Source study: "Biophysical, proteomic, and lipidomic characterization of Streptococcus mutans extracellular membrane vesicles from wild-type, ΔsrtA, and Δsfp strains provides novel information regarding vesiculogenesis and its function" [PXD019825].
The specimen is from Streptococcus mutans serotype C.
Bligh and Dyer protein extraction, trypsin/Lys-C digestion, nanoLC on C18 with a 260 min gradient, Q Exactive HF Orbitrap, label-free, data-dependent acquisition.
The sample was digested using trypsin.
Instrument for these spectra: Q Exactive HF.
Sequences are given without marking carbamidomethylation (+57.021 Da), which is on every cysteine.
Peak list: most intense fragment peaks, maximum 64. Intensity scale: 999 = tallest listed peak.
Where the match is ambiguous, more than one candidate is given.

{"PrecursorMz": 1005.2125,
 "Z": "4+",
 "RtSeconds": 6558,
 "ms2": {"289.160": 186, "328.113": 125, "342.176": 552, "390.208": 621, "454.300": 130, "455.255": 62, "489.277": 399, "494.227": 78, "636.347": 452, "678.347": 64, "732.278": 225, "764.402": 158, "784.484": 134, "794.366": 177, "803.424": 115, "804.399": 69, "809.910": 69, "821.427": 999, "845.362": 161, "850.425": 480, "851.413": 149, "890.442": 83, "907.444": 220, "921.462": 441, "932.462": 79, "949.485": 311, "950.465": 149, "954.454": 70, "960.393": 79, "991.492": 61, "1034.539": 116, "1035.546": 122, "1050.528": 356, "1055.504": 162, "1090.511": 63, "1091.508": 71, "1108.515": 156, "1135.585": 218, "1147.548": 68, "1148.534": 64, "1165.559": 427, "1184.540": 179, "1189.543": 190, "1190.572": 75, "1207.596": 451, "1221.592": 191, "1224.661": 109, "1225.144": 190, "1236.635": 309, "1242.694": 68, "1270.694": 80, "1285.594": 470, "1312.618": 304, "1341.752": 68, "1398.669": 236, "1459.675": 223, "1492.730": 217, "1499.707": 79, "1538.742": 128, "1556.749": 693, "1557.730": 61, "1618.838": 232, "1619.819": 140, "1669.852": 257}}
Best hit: AKSEYSQIGGSVPDDGFAEIDGDGYFFDTQGQFVTNR
Confidence: very likely
Lower-ranked matches: none
Elemental formula: C177H253N45O63; Mass error: +5.8 ppm; Intensity explained: 47%; Cleavages seen: 15 of 36
Peak identities:
y2: 289.160
int. PDD: 328.113
y3: 390.208
y4: 489.277
y5: 636.347
y6: 764.402
b7: 794.366
y7-H2O: 803.424
y7-NH3: 804.399
y7: 821.427
b8-NH3: 890.442
b8: 907.444
y8-NH3: 932.462
y8: 949.485
y9: 1050.528
b11-H2O: 1090.511
b11-NH3: 1091.508
b11: 1108.515
y10-H2O: 1147.548
y10-NH3: 1148.534
y10: 1165.559
b24-H2O²⁺: 1189.543
b12-NH3: 1190.572
b12: 1207.596
y11: 1312.618
y12: 1459.675
Likely interfering peptide: VNQIGTLTETFEAIEM[Oxidation]AK (2+), giving b3 342.176, y4 494.227, y6 678.347, y8 954.454, y9 1055.504, y10 1184.540, y11 1285.594, y12 1398.669, y14 1556.749